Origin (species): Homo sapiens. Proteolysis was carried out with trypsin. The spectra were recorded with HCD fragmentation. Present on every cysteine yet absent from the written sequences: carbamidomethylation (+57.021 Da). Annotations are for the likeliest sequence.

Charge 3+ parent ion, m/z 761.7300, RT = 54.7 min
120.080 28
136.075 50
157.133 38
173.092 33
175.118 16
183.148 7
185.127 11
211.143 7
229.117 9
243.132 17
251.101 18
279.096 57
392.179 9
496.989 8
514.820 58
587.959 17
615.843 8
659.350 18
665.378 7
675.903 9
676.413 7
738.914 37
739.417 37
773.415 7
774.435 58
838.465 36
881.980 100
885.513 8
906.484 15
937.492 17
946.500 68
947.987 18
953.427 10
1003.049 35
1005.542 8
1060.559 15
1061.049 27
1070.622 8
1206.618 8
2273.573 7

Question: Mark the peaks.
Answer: 175.118: y1; 514.820: y8^2; 615.843: y10^2; 665.378: y11^2; 738.914: y12^2; 774.435: y13^2; 838.465: y14^2; 881.980: y15^2; 946.500: y16^2; 1003.049: y17^2; 1060.559: y18^2; 279.096: b2; 392.179: b3; 937.492: y16-H2O^2; 251.101: a2; 229.117: internal-DL; 243.132: internal-LE; 120.080: immonium F; 136.075: immonium Y; 739.417: y12^2 13C

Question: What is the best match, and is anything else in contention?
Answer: YDLESQAFVSDLRPFLLNR, probability 0.99

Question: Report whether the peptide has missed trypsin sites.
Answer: No site was missed.